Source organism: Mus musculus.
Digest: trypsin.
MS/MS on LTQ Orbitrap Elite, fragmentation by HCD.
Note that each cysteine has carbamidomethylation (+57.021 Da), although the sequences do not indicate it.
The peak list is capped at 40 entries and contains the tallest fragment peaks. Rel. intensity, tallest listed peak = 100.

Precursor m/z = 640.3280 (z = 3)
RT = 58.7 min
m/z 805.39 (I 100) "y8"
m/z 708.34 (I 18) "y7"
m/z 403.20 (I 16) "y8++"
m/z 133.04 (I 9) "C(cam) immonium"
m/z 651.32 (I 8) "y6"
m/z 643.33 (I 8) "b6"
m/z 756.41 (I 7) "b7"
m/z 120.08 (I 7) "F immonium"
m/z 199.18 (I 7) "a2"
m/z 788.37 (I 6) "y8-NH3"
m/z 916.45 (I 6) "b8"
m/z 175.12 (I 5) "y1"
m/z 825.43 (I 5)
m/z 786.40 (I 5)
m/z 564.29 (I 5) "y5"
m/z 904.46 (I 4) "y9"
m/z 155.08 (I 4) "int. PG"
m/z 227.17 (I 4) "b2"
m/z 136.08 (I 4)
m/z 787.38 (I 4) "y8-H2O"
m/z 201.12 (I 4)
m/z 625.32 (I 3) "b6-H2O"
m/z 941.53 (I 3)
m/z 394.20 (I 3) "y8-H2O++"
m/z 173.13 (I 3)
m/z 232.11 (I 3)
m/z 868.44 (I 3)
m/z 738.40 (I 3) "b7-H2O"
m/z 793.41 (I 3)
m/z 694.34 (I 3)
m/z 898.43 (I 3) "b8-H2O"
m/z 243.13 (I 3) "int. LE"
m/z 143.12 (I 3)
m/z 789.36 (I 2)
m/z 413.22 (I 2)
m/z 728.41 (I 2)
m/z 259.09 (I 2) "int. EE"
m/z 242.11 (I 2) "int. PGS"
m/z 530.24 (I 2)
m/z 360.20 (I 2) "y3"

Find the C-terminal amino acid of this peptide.
Arginine [R].

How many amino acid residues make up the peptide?
A total of 18 residues.

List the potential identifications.
LLEETGICVVPGSGFGQR (prob. 99%)